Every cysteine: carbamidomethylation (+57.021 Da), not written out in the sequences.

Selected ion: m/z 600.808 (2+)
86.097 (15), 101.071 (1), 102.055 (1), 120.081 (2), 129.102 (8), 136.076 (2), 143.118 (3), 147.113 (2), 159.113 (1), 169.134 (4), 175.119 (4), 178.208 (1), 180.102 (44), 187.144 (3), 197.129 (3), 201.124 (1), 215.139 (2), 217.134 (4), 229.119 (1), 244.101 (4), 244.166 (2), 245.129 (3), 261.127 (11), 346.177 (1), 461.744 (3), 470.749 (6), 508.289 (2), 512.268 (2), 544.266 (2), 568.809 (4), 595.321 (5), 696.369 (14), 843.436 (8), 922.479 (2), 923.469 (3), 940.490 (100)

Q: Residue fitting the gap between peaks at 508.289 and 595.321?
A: Gap 87.032: serine (S), residue mass 87.032.

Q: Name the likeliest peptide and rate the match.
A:
1. IM[+15.9949]PFTSFSVR [firm]

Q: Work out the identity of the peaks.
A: 940.49 y8, 86.10 Imm-L/I, 696.37 y6, 261.13 b2, 843.44 y7, 470.75 y8^2, 595.32 y5, 217.13 internal-PF-CO, 568.81 precursor-CH4SO^2, 175.12 y1, 197.13 b2-CH4SO, 923.47 y8-NH3, 245.13 internal-PF, 461.74 y8-H2O^2, 922.48 y8-H2O, 512.27 y9-CH4SO^2, 120.08 Imm-F, 544.27 y9^2, 508.29 y4, 346.18 internal-PFT

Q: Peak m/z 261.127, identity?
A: Ion b2 is the peak at m/z 261.127: the first 2 residues (IM), charge 1+.

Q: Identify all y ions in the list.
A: y1, y4, y5, y6, y7, y8 and y9.